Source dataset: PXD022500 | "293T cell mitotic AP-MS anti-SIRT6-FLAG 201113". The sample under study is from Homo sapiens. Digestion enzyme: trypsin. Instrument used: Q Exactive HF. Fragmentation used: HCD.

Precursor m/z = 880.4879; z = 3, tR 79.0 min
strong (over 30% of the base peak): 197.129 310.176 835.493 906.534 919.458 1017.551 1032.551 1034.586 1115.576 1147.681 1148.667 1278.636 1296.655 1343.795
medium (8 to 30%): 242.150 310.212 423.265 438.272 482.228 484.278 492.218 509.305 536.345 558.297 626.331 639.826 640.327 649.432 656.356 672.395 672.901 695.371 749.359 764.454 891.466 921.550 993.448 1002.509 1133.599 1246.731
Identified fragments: y2 +YK (310.176), y3 +L (423.265), y4 +L (536.345), y5 +I (649.432), y6 +D (764.454), y7 +A (835.493), y8 +A (906.534), y9 +Q (1034.586), y10 +L (1147.681), y11 +V (1246.731), y12 +P (1343.795), y12²⁺ (672.395), b4 (492.218), b7 +GTV (749.359), b9 +GL (919.458), b10 +L (1032.551), b11 +T (1133.599), b12 +Y (1296.655), y9-NH3 (1017.551), b11-H2O (1115.576), b11-H2O²⁺ (558.297), b12-H2O (1278.636), b12-H2O²⁺ (639.826), b12-NH3²⁺ (640.327), a9 (891.466), int PV (197.129), int LQ (242.150), int PVL (310.212), int PVLQ (438.272), int PVLQA (509.305), y12²⁺ M+1 (672.901)
Interpretation: [Gln->pyro-Glu]-QKHDGTVGLLTYPVLQAADILLYK
Confidence: 0.99
Elemental formula: C123H195N29O35
Precursor error: +1.8 ppm
Intensity explained: 85%
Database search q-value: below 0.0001